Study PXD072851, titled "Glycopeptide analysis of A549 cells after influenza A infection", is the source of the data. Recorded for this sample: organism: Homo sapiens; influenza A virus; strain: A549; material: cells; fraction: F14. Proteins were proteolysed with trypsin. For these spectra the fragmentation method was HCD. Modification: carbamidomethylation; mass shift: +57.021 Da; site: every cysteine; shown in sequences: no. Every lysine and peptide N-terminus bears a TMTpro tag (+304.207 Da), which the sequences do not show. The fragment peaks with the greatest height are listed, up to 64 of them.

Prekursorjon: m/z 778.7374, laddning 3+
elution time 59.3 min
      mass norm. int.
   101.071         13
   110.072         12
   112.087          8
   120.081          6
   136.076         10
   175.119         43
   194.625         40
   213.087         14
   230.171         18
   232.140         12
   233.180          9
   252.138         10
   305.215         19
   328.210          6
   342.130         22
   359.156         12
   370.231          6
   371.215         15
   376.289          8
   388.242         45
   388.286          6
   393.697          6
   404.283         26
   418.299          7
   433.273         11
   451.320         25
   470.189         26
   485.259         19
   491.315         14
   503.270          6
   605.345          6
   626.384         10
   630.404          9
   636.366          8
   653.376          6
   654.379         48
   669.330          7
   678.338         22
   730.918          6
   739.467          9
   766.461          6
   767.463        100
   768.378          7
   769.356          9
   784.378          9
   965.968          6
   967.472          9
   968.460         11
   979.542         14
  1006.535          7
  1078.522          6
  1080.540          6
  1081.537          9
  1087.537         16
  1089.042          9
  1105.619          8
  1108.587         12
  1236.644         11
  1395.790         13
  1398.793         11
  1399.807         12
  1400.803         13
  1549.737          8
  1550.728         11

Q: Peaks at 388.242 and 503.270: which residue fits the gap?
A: The spacing comes out at 115.028. That corresponds to asparagine (N) with deamidation, residue mass 115.027.

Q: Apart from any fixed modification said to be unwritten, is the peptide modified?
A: Affirmative: deamidation on N15.

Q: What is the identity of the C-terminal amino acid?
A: Arginine, symbol R.

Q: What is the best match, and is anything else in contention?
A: VSYIPDEQIAQGPEN(deam)GRR [99%]

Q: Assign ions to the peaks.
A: [(101.071, "immonium Q"), (112.087, "immonium R-17"), (136.076, "immonium Y"), (175.119, "y1"), (194.625, "y3^2"), (213.087, "int(PD)"), (252.138, "y4^2"), (305.215, "whole tag"), (342.130, "int(PDE)"), (370.231, "y3-18"), (371.215, "y3-17"), (376.289, "a1"), (388.242, "y3"), (393.697, "y7^2"), (404.283, "b1"), (470.189, "int(PDEQ)"), (485.259, "y4-18"), (491.315, "b2"), (503.270, "y4"), (626.384, "a3"), (636.366, "b3-18"), (654.379, "b3"), (669.330, "y12-18^2"), (678.338, "y12^2"), (739.467, "a4"), (767.463, "b4"), (768.378, "y7-18"), (769.356, "y7-17"), (784.378, "y14^2"), (965.968, "y17^2"), (967.472, "y9-18"), (968.460, "y9-17"), (979.542, "b6"), (1080.540, "b17^2"), (1081.537, "y10-17"), (1108.587, "b7"), (1236.644, "b8"), (1549.737, "y14-18"), (1550.728, "y14-17")]

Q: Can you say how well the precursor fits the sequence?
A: Calculated m/z 778.7385 implies an error of -1.4 ppm.

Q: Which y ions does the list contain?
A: y1, y3, y4, y7, y12, y14 and y17.

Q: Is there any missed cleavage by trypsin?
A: 1 altogether: after R17.